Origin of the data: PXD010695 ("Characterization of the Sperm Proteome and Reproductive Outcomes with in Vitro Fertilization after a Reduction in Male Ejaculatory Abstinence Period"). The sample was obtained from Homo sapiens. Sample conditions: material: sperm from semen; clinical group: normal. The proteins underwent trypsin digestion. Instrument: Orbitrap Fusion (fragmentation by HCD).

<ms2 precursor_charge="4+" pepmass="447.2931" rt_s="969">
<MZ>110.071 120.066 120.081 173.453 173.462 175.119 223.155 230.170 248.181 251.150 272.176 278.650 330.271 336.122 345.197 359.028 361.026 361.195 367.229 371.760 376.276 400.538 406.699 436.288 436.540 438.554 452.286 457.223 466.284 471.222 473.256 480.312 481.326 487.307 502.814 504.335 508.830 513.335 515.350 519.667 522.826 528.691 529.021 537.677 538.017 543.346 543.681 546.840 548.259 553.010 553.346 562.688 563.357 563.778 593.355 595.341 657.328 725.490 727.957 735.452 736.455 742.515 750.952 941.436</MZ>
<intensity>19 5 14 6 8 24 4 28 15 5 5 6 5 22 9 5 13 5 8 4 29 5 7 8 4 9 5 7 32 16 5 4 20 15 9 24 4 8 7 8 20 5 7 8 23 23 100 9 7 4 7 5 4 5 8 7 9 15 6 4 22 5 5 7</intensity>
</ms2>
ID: [+229.1629]-DQTK[+229.1629]IPIK[+229.1629]R
Confidence in the match: 90%
Mods: a TMT 6/10/11-plex tag on the N-terminus, a TMT 6/10/11-plex tag on K4 and a TMT 6/10/11-plex tag on K8
Monoisotopic mass: 1785.1445 Da
Error: -0.7 ppm
Intensity explained: 26%
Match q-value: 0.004
Ion assignments: 175.119 is y1, 230.170 is whole tag, 345.197 is b1, 371.760 is y4^2, 466.284 is b4^2, 473.256 is b2, 481.326 is y8^3, 515.350 is y2-NH3, 522.826 is b5^2, 538.017 is b8^3, 725.490 is y4-NH3, 742.515 is y4